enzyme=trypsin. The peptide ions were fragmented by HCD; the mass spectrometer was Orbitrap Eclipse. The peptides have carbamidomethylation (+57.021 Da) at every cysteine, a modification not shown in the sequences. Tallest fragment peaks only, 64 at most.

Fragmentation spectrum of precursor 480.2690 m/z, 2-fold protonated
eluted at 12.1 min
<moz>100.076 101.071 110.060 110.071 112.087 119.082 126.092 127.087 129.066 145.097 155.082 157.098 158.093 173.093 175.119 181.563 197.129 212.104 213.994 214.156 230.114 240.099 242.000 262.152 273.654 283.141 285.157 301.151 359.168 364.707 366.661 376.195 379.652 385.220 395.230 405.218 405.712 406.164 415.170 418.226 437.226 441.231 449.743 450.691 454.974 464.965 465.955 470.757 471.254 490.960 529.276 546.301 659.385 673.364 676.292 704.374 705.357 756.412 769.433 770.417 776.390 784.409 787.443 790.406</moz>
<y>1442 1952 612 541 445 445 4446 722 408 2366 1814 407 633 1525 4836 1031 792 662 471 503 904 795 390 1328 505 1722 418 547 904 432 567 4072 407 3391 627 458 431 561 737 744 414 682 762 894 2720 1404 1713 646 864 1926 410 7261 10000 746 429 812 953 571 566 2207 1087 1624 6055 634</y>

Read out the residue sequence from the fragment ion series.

For precursor m/z 480.2690 and charge 2+: neutral mass 958.523 Da.

y-ion ladder, read starting at the C-terminus, from H2O plus a proton (19.018):
y1 175.119: +156.101 = R
y2 262.152: +87.033 = S
y3 376.195: +114.043 = N
y 546.301: +170.106 = maybe A + V, or G + L/I; order not shown
y 659.385: +113.084 = L/I
y 787.443: +128.058 = Q
Step from the last y ion to MH+: 172.09 = maybe A + T; order not shown

Start at 1.007 (a proton) and follow the b series from the N-terminus:
b2 173.093: +172.086 = maybe A + T; order not shown
b3 301.151: +128.058 = Q

Sequence with mass gaps: <172.086>QL<170.106>NSR. Any L could be I.

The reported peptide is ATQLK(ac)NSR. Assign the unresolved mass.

172.086: AT, 172.085 by calculation
170.106: K(ac), 170.106 by calculation
The whole peptide comes to 958.520 Da, against 958.523 measured.

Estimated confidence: confident
Matched peaks: y5 (659.385) | y4 (546.301) | y6 (787.443) | y1 (175.119) | imm K(ac)-NH3 (126.092) | y3 (376.195) | y6-H2O++ (385.220) | a2 (145.097) | y6-NH3 (770.417) | imm Q (101.071) | b2-H2O (155.082) | b3-H2O (283.141) | b2 (173.093) | y2 (262.152) | int. TQ (230.114) | y3-NH3 (359.168) | int. TQ-H2O (212.104) | y1-NH3 (158.093) | y6-H2O (769.433) | b3 (301.151) | y4++ (273.654) | imm R-NH3 (112.087) | int. K(ac)N (285.157) | y4-NH3 (529.276)